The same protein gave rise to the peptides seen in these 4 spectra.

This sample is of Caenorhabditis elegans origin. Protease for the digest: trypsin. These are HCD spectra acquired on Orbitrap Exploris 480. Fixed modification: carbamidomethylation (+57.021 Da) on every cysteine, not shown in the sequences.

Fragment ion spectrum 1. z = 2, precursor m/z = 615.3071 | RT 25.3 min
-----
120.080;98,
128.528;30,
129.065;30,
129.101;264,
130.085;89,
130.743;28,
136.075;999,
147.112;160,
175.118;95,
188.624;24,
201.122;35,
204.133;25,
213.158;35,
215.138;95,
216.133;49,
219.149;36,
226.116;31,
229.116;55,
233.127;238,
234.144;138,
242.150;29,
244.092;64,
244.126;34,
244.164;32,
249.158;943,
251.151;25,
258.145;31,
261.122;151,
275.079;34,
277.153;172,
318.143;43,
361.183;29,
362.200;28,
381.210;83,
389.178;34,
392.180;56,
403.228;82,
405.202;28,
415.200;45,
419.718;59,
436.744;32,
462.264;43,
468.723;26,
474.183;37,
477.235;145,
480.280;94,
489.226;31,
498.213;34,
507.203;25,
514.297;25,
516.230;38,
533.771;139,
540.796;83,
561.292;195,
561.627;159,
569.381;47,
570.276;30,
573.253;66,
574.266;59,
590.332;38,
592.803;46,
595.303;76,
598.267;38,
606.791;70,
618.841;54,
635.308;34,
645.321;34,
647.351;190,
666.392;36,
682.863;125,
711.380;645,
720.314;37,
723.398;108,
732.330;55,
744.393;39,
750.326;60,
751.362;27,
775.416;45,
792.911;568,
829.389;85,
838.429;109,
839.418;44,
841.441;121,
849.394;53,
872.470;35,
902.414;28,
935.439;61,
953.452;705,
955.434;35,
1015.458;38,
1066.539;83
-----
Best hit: YIDDKDVFSK, probability 99%
Peak annotations: 147.112: y1, 234.144: y2, 381.210: y3, 480.280: y4, 595.303: y5, 723.398: y6, 362.200: y6++, 838.429: y7, 419.718: y7++, 953.452: y8, 477.235: y8++, 1066.539: y9, 533.771: y9++, 277.153: b2, 392.180: b3, 507.203: b4, 635.308: b5, 750.326: b6, 849.394: b7, 129.101: y1-H2O, 130.085: y1-NH3, 216.133: y2-H2O, 462.264: y4-H2O, 935.439: y8-H2O, 468.723: y8-NH3++, 249.158: a2, 606.791: prec-NH3++, 201.122: internal ID-CO, 229.116: internal ID, 244.126: internal DK, 474.183: internal DDKD, 120.080: imm(F), 136.075: imm(Y)

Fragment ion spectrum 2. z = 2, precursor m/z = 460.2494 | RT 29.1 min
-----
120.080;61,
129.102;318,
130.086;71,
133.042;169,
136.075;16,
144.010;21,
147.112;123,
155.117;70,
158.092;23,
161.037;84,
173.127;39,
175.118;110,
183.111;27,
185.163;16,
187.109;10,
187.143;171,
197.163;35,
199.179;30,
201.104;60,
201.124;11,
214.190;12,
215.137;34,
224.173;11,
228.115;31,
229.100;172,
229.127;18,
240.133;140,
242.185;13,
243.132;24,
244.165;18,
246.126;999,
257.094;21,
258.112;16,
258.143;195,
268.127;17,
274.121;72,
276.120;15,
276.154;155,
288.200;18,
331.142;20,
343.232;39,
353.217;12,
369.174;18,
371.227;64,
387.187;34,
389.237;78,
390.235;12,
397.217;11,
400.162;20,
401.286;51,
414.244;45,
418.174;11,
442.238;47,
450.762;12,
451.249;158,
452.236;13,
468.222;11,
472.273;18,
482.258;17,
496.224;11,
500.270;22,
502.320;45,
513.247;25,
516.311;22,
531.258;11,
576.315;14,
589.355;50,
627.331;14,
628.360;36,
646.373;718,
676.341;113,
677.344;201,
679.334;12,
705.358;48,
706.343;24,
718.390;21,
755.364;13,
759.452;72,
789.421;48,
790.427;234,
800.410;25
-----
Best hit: CIGSLIEK, probability 99%
Peak annotations: 147.112: y1, 276.154: y2, 389.237: y3, 502.320: y4, 589.355: y5, 646.373: y6, 759.452: y7, 274.121: b2, 331.142: b3, 418.174: b4, 531.258: b5, 129.102: y1-H2O, 130.086: y1-NH3, 258.143: y2-H2O, 371.227: y3-H2O, 628.360: y6-H2O, 400.162: b4-H2O, 513.247: b5-H2O, 755.364: b7-H2O, 133.042: a1, 246.126: a2, 173.127: internal SL-CO, 183.111: internal SL-H2O, 201.124: internal SL, 215.137: internal IE-CO, 243.132: internal IE

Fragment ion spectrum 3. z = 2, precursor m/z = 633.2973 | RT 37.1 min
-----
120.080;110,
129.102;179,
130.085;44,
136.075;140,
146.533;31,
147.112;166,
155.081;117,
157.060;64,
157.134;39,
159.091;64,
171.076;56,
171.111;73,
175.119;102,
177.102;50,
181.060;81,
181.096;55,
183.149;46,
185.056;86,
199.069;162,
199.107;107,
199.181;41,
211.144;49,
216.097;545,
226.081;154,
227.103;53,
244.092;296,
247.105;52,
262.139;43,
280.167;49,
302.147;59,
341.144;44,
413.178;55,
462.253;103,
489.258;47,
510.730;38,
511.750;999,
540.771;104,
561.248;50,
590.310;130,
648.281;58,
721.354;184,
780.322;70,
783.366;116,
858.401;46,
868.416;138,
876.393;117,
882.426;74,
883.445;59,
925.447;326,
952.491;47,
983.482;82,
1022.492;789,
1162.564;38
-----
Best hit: NEPGFMQSLDK, probability 99%
Peak annotations: 147.112: y1, 262.139: y2, 462.253: y4, 590.310: y5, 721.354: y6, 868.416: y7, 925.447: y8, 1022.492: y9, 511.750: y9++, 244.092: b2, 341.144: b3, 129.102: y1-H2O, 130.085: y1-NH3, 226.081: b2-H2O, 216.097: a2, 155.081: internal PG, 199.107: internal EP-CO, 227.103: internal EP, 302.147: internal PGF, 561.248: internal PGFMQ, 648.281: internal PGFMQS, 120.080: imm(F)

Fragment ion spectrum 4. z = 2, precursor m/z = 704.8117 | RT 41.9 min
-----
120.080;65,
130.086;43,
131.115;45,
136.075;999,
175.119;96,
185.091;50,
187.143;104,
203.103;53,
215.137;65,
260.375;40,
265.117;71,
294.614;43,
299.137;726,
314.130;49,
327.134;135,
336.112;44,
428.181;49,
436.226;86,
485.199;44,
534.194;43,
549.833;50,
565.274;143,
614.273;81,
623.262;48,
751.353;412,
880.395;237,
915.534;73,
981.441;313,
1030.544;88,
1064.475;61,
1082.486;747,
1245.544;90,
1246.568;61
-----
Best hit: YYTTEWENFR, probability 99%
Peak annotations: 175.119: y1, 436.226: y3, 565.274: y4, 751.353: y5, 880.395: y6, 981.441: y7, 1082.486: y8, 1245.544: y9, 327.134: b2, 428.181: b3, 1064.475: y8-H2O, 614.273: y9-H2O++, 299.137: a2, 185.091: internal TT-H2O, 203.103: internal TT, 265.117: internal YT, 120.080: imm(F), 136.075: imm(Y)

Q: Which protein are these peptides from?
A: Cullin-1 (cul-1, Q17389).

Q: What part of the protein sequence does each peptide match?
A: YYTTEWENFR (114-123), NEPGFMQSLDK (388-398), YIDDKDVFSK (459-468), CIGSLIEK (756-763).

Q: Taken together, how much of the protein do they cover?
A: Coverage: 39 of 780 residues, 5%.